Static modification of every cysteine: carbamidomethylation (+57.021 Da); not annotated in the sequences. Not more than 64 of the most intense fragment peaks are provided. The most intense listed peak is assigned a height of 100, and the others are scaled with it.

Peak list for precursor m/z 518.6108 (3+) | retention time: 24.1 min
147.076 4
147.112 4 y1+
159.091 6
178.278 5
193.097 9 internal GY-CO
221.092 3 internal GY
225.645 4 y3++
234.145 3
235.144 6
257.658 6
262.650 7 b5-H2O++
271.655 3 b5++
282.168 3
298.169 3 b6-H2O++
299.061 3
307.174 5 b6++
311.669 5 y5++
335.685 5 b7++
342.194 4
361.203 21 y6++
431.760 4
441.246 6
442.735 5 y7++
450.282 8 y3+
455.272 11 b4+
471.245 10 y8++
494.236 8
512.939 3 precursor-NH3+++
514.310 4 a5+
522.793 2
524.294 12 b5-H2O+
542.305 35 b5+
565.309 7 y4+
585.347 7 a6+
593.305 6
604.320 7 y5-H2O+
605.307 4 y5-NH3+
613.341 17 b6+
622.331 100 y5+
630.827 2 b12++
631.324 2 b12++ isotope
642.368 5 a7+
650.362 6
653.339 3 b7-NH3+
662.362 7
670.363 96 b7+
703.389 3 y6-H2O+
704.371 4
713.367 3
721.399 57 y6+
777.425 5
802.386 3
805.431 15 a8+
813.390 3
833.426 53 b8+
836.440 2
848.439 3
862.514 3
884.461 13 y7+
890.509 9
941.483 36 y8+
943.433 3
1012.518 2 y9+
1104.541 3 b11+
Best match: RIANSAGYVGDRFK (high)
Explained intensity: 84%; Bonds covered: 10 of 13; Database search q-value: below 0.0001; Neutral mass: 1552.811 Da; Order taken from the database: R1-N4

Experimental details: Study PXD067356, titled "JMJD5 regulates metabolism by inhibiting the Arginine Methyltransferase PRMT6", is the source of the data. The study's record names Homo sapiens and Mus musculus. Experimental condition: genotype: JMJD5 catalytically dead mutant. Digestion: trypsin. Acquired on Orbitrap Fusion Lumos with HCD.